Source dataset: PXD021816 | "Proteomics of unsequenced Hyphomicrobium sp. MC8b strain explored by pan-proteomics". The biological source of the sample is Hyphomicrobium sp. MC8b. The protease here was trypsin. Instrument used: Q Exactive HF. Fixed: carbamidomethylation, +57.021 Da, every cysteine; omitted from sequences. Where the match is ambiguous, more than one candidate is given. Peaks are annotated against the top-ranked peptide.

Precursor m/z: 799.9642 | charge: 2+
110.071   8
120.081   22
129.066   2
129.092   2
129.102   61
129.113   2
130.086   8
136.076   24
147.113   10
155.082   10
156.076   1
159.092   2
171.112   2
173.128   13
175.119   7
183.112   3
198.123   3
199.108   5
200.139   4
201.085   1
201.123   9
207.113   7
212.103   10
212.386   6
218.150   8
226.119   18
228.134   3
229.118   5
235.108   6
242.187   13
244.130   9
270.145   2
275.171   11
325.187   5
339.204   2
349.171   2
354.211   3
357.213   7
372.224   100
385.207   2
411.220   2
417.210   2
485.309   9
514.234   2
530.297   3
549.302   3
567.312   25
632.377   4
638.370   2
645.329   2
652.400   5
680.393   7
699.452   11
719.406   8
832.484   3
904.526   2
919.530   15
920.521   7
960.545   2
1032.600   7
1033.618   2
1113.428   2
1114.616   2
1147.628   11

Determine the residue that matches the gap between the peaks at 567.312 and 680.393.
The separation is 113.081, consistent with leucine or isoleucine (L/I) at residue mass 113.084.

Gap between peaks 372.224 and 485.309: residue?
gap=113.085; residue=leucine or isoleucine (L/I); residue mass=113.084

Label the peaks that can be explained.
y(4) 372.224, y(1)-H2O 129.102, b(5) 567.312, immonium F 120.081, internal PGA 226.119, y(9) 919.530, internal LK 242.187, y(11) 1147.628, y(3) 275.171, internal PG 155.082, y(1) 147.113, y(5) 485.309, internal KD 244.130, y(2)-NH3 201.123, y(2) 218.150, y(7) 719.406, y(1)-NH3 130.086, internal SF-CO 207.113, internal LKD 357.213, b(6) 680.393, y(10) 1032.600, internal SF 235.108, internal DI 229.118, a(6) 652.400, y(2)-H2O 200.139, y(6) 632.377, y(4)-H2O 354.211, b(5)-H2O 549.302, a(2) 183.112, y(8) 832.484, internal LPGA 339.204, y(12)++ 638.370, internal GA 129.066, b(10) 1114.616

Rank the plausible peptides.
(-17.03)-QVLKDISLSFLPGAK
Probability: 99%

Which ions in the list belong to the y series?
y1, y2, y3, y4, y5, y6, y7, y8, y9, y10, y11 and y12.